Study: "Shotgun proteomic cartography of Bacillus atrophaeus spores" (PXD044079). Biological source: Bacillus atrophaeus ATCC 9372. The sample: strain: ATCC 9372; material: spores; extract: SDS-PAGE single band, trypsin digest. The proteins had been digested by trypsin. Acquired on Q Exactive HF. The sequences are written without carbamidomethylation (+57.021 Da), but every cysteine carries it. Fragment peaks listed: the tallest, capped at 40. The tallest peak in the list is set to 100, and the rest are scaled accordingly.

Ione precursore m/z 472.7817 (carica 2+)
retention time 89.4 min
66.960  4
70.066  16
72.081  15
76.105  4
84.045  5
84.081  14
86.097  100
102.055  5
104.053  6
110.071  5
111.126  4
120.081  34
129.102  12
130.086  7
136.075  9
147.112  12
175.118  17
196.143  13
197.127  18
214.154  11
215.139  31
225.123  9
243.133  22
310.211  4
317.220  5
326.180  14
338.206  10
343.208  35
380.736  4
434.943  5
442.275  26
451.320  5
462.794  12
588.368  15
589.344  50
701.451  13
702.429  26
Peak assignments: 70.066 is imm(P), 72.081 is imm(V), 84.045 is imm(E-H2O), 86.097 is imm(L/I), 102.055 is a1, 120.081 is imm(F), 175.118 is y1, 197.127 is int VP, 215.139 is a2, 225.123 is b2-H2O, 243.133 is b2, 326.180 is y3-NH3, 338.206 is b3-H2O, 343.208 is y3, 442.275 is y4, 589.344 is y5, 702.429 is y6
Sequences that fit:
#1 ELLFVPAR - confident
Precursor mass error: -0.3 ppm; Explained intensity: 72%; Bond coverage: 5 of 7; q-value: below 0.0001; Source protein: CggR (BATR1942_14960, A0ABM5M1G5); Protein positions: 168-175; Precursor neutral mass: 943.549 Da